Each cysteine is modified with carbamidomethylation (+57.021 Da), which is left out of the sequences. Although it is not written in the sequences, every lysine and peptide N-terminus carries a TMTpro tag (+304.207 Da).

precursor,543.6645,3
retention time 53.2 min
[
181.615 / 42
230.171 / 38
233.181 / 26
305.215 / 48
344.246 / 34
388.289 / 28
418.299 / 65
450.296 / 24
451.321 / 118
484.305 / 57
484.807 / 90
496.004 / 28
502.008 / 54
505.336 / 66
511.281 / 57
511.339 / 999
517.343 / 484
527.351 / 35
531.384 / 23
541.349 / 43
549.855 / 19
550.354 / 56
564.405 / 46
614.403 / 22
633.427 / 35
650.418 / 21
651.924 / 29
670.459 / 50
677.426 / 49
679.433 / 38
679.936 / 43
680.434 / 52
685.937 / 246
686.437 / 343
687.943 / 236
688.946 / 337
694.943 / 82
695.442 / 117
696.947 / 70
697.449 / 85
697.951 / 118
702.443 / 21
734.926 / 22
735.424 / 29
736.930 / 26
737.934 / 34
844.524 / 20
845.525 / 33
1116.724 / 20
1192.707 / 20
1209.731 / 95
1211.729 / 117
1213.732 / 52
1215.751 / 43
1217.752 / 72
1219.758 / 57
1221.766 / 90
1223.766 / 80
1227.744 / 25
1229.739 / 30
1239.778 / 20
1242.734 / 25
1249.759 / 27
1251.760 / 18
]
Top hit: LLRPNS[Phospho]LK 90%
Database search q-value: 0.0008; From protein: MAP kinase-activating death domain protein (Madd, Q80U28); Residues whose order the peaks leave open: P4-S6
Matched peaks:
y1	451.32
y2	564.41
b1	418.30
b2	531.38
b3^2	344.25
y3-98	633.43
y5-98	844.52
b3-17	670.46
b6-98^2	484.31
intact tag	305.22

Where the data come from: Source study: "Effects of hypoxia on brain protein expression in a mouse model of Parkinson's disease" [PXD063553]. Taxonomy: Mus musculus. Substantia nigra lysed in urea/SDS EPPS buffer, reduced, alkylated, SP3 cleanup, Lys-C/trypsin digestion, TMTpro labelling and pooling; Fe-NTA phosphopeptide enrichment, flow-through for total proteome with basic reversed-phase fractionation; Orbitrap Fusion Lumos/Eclipse LC-MS/MS. Experimental condition: strain: C57BL/6J; material: substantia nigra; extract: phosphopeptide enrichment (Fe-NTA); method: TMTpro multiplex, Orbitrap LC-MS/MS; mixed conditions: alpha-synuclein monomer or preformed fibril injection, normoxia (21% oxygen) or hypoxia (11% oxygen). Digestion: trypsin. The fragments were produced by HCD.